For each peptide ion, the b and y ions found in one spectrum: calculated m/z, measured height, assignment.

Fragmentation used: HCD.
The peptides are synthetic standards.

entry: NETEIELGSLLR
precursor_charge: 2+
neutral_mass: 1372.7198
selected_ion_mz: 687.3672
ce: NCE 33
m/e        height [%] annotation
175.119    52         y(1)
244.093    64         b(2)
288.203    10         y(2)
345.140    20         b(3)
401.287    7          y(3)
474.183    25         b(4)
488.319    16         y(4)
545.341    66         y(5)
658.425    62         y(6)
787.467    100        y(7)
900.551    80         y(8)
1029.594   51         y(9)
1130.642   100        y(10)

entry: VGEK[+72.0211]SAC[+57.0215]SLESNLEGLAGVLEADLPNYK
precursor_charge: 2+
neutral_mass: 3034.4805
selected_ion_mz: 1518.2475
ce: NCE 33
m/e        height [%] annotation
310.176    11         y(2)
424.219    7          y(3)
521.272    100        y(4)
634.356    31         y(5)
644.325    10         b(6)
749.383    7          y(6)
820.420    13         y(7)
949.463    10         y(8)
1062.547   20         y(9)
1218.636   16         y(11)
1289.674   19         y(12)
1459.779   7          y(14)
1902.981   6          y(18)

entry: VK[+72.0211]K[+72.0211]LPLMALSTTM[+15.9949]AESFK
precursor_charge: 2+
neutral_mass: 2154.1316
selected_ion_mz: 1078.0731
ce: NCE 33
m/e        height [%] annotation
147.113    4          y(1)
294.181    4          y(2)
300.192    58         b(2)
381.213    6          y(3)
500.308    100        b(3)
581.293    3          y(5)
613.392    11         b(4)
930.424    6          y(8)
1017.456   11         y(9)
1130.540   7          y(10)
1201.577   10         y(11)
1332.617   8          y(12)
1542.754   46         y(14)
1655.838   4          y(15)

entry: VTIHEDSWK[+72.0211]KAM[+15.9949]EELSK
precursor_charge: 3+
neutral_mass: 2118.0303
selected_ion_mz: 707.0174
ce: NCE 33
m/e        height [%] annotation
147.113    50         y(1)
201.123    17         b(2)
234.145    35         y(2)
314.207    29         b(3)
347.229    17         y(3)
752.349    100        y(6)
1772.816   19         b(14)

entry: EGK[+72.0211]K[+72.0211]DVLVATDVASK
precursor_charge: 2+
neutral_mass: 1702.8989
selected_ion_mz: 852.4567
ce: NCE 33
m/e        height [%] annotation
147.113    25         y(1)
187.071    7          b(2)
234.145    29         y(2)
305.182    43         y(3)
387.187    88         b(3)
404.250    33         y(4)
519.277    21         y(5)
587.304    13         b(4)
620.325    36         y(6)
691.362    93         y(7)
702.330    9          b(5)
790.430    83         y(8)
801.399    12         b(6)
903.515    100        y(9)
914.483    14         b(7)
1002.583   34         y(10)
1084.589   6          b(9)
1117.610   95         y(11)
1317.726   52         y(12)

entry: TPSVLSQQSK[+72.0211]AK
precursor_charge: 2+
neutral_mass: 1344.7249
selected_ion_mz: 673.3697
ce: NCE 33
m/e        height [%] annotation
147.113    22         y(1)
199.108    36         b(2)
218.150    21         y(2)
286.140    28         b(3)
385.208    18         b(4)
418.266    18         y(3)
498.292    6          b(5)
505.298    24         y(4)
622.846    18         y(11)²⁺
633.357    15         y(5)
761.415    20         y(6)
848.447    100        y(7)
961.531    76         y(8)
1060.600   23         y(9)
1147.632   46         y(10)

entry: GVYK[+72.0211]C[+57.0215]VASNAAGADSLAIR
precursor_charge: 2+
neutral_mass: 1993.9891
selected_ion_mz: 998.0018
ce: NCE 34
m/e        height [%] annotation
157.097    100        b(2)
175.119    38         y(1)
288.203    22         y(2)
559.356    3          y(5)
573.299    2          y(12)²⁺
608.818    3          y(13)²⁺
944.516    9          y(10)
1145.591   12         y(12)
1216.628   15         y(13)
1315.696   25         y(14)

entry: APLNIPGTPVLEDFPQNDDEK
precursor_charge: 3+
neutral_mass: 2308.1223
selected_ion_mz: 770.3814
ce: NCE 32
m/e        height [%] annotation
147.113    100        y(1)
169.097    3          b(2)
276.155    11         y(2)
282.181    3          b(3)
391.182    3          y(3)
396.224    8          b(4)
423.185    28         y(7)²⁺
506.209    9          y(4)
509.308    27         b(5)
620.252    16         y(5)
748.311    16         y(6)
764.430    42         b(8)
845.364    64         y(7)
960.551    23         b(10)
992.432    22         y(8)
1107.459   15         y(9)
1236.501   17         y(10)
1317.705   7          b(13)
1349.586   2          y(11)
1545.707   2          y(13)

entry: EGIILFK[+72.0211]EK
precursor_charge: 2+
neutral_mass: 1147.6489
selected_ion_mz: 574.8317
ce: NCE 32
m/e        height [%] annotation
147.113    8          y(1)
187.071    48         b(2)
276.155    14         y(2)
300.155    39         b(3)
413.239    10         b(4)
437.258    1          b(7)²⁺
476.271    38         y(3)
481.800    1          y(7)²⁺
623.340    81         y(4)
673.392    1          b(6)
736.424    100        y(5)
849.508    59         y(6)
962.592    3          y(7)
1002.551   1          b(8)
1019.614   3          y(8)

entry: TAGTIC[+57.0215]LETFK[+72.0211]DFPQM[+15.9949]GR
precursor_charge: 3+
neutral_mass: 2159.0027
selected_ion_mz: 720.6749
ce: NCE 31
m/e        height [%] annotation
190.092    1          y(3)²⁺
230.114    18         b(3)
232.140    18         y(2)
302.647    48         y(5)²⁺
331.161    46         b(4)
376.181    49         y(6)²⁺
379.176    15         y(3)
444.245    8          b(5)
507.234    9          y(4)
533.753    2          y(8)²⁺
604.287    100        y(5)
607.287    12         y(9)²⁺
717.360    10         b(7)
751.356    50         y(6)
866.383    57         y(7)
1066.499   23         y(8)
1213.567   15         y(9)
1443.657   4          y(11)